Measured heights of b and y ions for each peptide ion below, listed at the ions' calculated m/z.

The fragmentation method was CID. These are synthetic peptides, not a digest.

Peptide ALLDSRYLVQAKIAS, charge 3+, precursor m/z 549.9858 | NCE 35
185.128 100 b2
298.213 50 b3
309.184 70 y6^2+
358.719 90 y7^2+
410.222 40 b7^2+
413.239 40 b4
415.261 20 y8^2+
418.266 70 y4
466.764 300 b8^2+
489.303 270 y5
496.792 20 y9^2+
500.271 20 b5
516.298 360 b9^2+
574.843 20 y10^2+
580.327 150 b10^2+
615.846 130 b11^2+
617.362 480 y6
618.359 280 y11^2+
656.373 20 b6
675.872 340 y12^2+
679.893 90 b12^2+
716.430 180 y7
732.414 999 y13^2+
736.435 280 b13^2+
771.954 699 b14^2+
788.956 10 y14^2+
819.436 70 b7
932.520 140 b8
1031.588 70 b9
1230.684 10 b11

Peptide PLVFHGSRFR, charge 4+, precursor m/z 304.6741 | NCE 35
175.119 120 y1
211.144 110 b2
239.648 10 y3^2+
253.805 300 y6^3+
283.164 150 y4^2+
297.674 70 b5^2+
298.836 30 b8^3+
310.213 80 b3
311.675 689 y5^2+
322.187 40 y2
335.851 649 y8^3+
347.859 30 b9^3+
373.545 789 y9^3+
380.204 679 y6^2+
447.751 10 b8^2+
453.738 999 y7^2+
457.281 70 b4
503.272 290 y8^2+

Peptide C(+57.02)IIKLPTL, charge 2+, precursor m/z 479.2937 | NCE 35
233.150 68 y2
274.122 409 b2
330.202 295 y3
363.223 23 b6^2+
387.206 136 b3
413.746 159 b7^2+
443.286 91 y4
515.301 45 b4
571.381 204 y5
628.385 227 b5
684.465 999 y6
725.438 45 b6
826.486 204 b7

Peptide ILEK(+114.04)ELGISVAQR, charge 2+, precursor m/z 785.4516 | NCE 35
303.178 70 y2
356.218 30 b3
374.215 260 y3
473.283 140 y4
549.314 10 b9^2+
560.315 999 y5
598.356 120 b4
598.848 60 b10^2+
607.846 100 y10^2+
634.366 30 b11^2+
672.367 210 y11^2+
673.399 190 y6
698.396 30 b12^2+
727.398 260 b5
728.910 539 y12^2+
730.421 759 y7
840.483 390 b6
843.505 400 y8
897.504 110 b7
972.547 290 y9
1010.588 549 b8
1097.620 90 b9
1196.688 150 b10
1214.685 90 y10
1267.726 60 b11
1343.728 40 y11
1395.784 50 b12